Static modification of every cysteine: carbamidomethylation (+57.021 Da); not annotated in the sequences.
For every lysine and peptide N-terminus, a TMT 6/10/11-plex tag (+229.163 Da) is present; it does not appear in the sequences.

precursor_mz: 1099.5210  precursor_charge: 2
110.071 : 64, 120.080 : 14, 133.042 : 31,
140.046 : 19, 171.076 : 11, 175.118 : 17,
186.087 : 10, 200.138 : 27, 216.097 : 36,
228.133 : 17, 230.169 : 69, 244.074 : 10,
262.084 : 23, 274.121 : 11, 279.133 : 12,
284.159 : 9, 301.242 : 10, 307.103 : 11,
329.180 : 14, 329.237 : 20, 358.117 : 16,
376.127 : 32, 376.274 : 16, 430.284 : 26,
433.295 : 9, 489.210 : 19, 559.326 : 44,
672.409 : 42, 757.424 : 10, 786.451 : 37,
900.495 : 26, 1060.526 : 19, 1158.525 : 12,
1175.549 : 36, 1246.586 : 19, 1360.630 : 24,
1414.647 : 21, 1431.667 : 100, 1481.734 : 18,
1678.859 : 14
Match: VTELNNCDANALCTNIF
Match confidence: high
Could also be: n/a
Mods: only the fixed ones | Formula: C89[13C]4H149N24[15N]O32S2 | Calculated mass: 2197.0346 Da | Backbone bonds with an ion: 11 of 16 | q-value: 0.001 | Taxon: Nematostella vectensis | Observed mass: 2197.027 Da
Ion assignments: [(1431.667, "b11+"), (230.169, "cleaved tag"), (559.326, "b3+"), (672.409, "b4+"), (786.451, "b5+"), (216.097, "int. TN"), (1175.549, "b8+"), (376.127, "int. CTN"), (133.042, "immonium C(cam)"), (200.138, "int. LN-CO"), (430.284, "b2+"), (900.495, "b6+"), (1360.630, "b10+"), (262.084, "int. CT"), (1414.647, "b11-NH3+"), (329.237, "b1+"), (1246.586, "b9+"), (489.210, "int. LCTN"), (1060.526, "b7+"), (228.133, "int. LN"), (358.117, "int. CTN-H2O"), (120.080, "immonium F"), (329.180, "int. TNI"), (1158.525, "b8-NH3+"), (274.121, "int. LC"), (244.074, "int. CT-H2O"), (186.087, "int. AN"), (301.242, "a1+")]

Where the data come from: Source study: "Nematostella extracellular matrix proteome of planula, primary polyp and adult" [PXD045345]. Species of origin: Nematostella vectensis. The sample: material: decellularized mesoglea (extracellular matrix). Enzyme used for proteolysis: trypsin. The instrument used was Q Exactive.